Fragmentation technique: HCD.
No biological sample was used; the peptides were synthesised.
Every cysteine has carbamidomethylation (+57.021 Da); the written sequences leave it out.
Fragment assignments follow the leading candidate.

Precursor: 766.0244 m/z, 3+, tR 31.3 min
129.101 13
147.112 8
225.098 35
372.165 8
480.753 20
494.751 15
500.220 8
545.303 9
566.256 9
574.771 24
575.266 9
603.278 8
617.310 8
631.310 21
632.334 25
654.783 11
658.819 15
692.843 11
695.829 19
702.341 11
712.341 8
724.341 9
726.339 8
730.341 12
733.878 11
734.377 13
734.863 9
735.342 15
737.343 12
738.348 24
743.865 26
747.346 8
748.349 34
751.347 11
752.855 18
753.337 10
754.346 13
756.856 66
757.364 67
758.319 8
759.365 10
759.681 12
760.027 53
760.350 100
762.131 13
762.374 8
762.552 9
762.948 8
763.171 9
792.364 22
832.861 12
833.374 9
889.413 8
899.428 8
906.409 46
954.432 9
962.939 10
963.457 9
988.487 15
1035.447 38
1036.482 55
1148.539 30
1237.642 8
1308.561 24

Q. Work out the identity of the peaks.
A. y4 (545.303), y5 (632.334), y6 (792.364), y7 (906.409), y8 (1035.447), y10 (1308.561), y10++ (654.783), y15++ (962.939), y16++ (1036.482), b2 (225.098), b3 (372.165), b4 (500.220), b8 (988.487), b8++ (494.751), b9 (1148.539), b9++ (574.771), b10++ (631.310), b11++ (695.829), b12++ (752.855), b13++ (832.861), y15-NH3++ (954.432), b6-H2O (724.341), b9-NH3++ (566.256), prec-H2O+++ (760.027), prec-NH3+++ (760.350)

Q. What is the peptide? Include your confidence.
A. SHFQKNFVCLENCSLQER 99%

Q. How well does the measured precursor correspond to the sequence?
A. The calculated m/z is 766.0248, so the error is -0.5 ppm.